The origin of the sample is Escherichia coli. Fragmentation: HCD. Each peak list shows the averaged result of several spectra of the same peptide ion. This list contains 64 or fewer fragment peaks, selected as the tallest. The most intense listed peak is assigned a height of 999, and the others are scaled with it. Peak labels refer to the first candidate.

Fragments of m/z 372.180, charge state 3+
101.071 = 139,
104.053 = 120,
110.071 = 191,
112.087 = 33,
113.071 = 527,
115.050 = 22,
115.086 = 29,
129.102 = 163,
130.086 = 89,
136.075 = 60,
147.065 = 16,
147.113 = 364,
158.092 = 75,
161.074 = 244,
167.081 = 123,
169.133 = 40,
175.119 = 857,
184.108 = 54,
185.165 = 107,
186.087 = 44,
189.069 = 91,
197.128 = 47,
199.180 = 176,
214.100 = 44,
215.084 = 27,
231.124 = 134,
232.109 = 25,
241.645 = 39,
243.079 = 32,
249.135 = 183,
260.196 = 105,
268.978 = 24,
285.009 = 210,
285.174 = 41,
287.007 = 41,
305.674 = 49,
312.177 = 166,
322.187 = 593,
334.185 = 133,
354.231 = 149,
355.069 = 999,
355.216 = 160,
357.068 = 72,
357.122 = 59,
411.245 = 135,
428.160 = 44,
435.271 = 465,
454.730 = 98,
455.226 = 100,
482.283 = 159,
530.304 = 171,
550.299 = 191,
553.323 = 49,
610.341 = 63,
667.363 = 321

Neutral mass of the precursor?
The value is 1113.518 Da, the product of (m/z − 1.00728) and 3.

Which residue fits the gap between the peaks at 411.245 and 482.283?
Spacing 71.038 -> alanine (A), residue mass 71.037.

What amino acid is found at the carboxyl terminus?
R = arginine.

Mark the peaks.
175.12 (y1), 312.18 (y2), 411.25 (y3), 482.28 (y4), 241.65 (y4++), 553.32 (y5), 610.34 (y6), 305.67 (y6++), 667.36 (y7), 334.19 (y7++), 189.07 (b2), 158.09 (y1-NH3), 455.23 (y9-NH3++), 161.07 (a2), 186.09 (internal-GGA), 101.07 (Imm-Q), 104.05 (Imm-M), 110.07 (Imm-H), 112.09 (Imm-R-NH3)

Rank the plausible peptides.
GMQMGGAAVHR
Conf.: 0.99

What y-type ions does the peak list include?
y1, y2, y3, y4, y5, y6 and y7.